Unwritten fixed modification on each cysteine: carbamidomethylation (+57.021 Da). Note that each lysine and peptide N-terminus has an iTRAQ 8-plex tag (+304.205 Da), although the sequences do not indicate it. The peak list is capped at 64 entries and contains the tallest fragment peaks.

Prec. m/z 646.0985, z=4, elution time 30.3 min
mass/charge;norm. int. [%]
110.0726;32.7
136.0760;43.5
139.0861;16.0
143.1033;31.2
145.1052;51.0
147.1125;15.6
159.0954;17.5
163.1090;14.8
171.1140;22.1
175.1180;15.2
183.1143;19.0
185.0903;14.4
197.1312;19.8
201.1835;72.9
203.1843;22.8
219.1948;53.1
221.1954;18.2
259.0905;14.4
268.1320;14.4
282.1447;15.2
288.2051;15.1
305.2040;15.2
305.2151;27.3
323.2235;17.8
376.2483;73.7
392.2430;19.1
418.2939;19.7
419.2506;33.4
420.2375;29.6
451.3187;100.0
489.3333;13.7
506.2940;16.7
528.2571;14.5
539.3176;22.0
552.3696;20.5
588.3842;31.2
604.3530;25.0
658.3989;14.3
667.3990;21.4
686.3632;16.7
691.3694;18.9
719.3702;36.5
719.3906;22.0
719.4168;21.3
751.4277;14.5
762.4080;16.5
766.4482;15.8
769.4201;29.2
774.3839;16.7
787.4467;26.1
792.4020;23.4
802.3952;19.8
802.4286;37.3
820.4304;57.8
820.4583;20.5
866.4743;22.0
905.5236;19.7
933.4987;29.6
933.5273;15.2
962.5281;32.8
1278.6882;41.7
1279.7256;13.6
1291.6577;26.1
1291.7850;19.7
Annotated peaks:
* 110.07 = H immonium
* 136.08 = Y immonium
* 305.22 = whole tag
* 376.25 = b1
* 451.32 = y1
* 489.33 = b2
* 588.38 = y2
* 604.35 = b3
* 719.39 = b4
* 751.43 = y3
* 802.43 = b5-H2O
* 820.43 = b5
* 866.47 = y4
* 905.52 = a6
* 933.53 = b6
* 962.53 = y5-NH3
* 1278.69 = y8
Best candidate: ALDDTIITGVPTTIDYHK (confidence 99%)
Modified residues: only the fixed ones
Elemental formula: C102[13C]14H189N27[15N]2O36
Monoisotopic mass: 2580.4260 Da
Share of listed intensity explained: 37%
Backbone bonds with an ion: 11 of 17
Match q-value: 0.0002
Precursor neutral mass: 2580.365 Da

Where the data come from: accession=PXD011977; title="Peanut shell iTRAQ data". The sample was sourced from Arachis hypogaea. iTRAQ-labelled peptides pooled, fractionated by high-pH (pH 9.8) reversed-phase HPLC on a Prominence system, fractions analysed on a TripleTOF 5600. Peptides were generated by digestion with trypsin. The instrument used was TripleTOF 5600.